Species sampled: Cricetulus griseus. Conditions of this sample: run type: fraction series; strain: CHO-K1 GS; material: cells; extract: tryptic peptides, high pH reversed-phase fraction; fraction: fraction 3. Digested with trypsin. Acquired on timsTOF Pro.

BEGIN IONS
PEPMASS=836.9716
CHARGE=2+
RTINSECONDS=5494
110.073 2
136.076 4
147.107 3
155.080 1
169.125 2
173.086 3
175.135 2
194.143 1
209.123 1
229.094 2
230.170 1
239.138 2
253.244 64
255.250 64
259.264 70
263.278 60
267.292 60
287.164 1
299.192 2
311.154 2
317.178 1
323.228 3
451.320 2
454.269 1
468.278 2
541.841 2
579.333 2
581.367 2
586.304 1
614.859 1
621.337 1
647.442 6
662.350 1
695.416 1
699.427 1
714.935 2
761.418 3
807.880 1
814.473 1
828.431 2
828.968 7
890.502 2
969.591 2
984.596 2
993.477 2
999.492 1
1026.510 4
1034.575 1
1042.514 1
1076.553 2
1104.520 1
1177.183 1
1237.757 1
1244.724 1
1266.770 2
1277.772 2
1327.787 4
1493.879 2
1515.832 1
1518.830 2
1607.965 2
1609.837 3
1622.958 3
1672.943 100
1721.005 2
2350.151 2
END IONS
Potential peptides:
1. [+304.2071]-YLGGTDDPVK[+304.2071] (high)
PTMs: a TMTpro tag on the N-terminus and a TMTpro tag on K10 | Molecular formula: C63[13C]14H123N13[15N]4O23 | Theoretical neutral mass: 1671.9329 Da | Matched intensity: 22% | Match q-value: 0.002 | Observed mass: 1671.929 Da
Assignments: 451.320 [y1+], 647.442 [y3+], 468.278 [b1+], 581.367 [b2+], 695.416 [b4+], 1026.510 [b7+], 1672.943 [prec+], 136.076 [Y immonium]